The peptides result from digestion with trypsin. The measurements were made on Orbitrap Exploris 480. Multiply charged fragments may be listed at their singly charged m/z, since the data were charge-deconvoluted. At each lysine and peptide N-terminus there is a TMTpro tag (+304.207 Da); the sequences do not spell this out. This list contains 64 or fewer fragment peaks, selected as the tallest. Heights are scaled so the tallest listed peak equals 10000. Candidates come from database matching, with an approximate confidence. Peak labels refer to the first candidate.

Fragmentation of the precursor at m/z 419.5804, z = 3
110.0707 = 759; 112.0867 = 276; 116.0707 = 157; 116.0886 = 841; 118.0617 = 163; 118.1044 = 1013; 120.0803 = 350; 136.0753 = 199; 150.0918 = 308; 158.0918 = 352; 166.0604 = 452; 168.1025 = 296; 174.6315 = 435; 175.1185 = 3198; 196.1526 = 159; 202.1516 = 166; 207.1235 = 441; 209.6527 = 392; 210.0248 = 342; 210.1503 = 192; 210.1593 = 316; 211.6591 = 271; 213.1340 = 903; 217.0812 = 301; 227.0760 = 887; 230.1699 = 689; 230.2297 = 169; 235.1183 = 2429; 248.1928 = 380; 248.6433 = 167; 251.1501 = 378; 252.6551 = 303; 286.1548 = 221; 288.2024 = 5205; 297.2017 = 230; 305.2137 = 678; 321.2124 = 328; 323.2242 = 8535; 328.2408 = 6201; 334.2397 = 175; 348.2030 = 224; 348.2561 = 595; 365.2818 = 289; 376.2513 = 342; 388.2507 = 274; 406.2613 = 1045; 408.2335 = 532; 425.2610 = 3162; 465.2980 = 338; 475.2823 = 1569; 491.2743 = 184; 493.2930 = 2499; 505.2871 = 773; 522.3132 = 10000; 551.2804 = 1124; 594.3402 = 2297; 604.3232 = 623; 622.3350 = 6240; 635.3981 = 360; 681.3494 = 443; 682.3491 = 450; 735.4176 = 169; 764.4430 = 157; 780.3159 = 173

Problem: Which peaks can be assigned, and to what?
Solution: 110.0707 (H immonium), 112.0867 (R-NH3 immonium), 158.0918 (y1-NH3), 175.1185 (y1), 207.1235 (int(PH-CO)), 213.1340 (y3++), 217.0812 (int(SE)), 235.1183 (int(PH)), 251.1501 (int(HL)), 288.2024 (y2), 305.2137 (intact tag), 348.2030 (int(LPH)), 406.2613 (b1), 408.2335 (y3-NH3), 425.2610 (y3), 465.2980 (a2), 475.2823 (b2-H2O), 493.2930 (b2), 505.2871 (y4-NH3), 522.3132 (y4), 594.3402 (a3), 604.3232 (b3-H2O), 622.3350 (b3), 635.3981 (y5), 735.4176 (b4), 764.4430 (y6)

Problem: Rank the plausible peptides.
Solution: TSELPHLR (0.99)

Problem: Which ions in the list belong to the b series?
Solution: b1, b2, b3 and b4.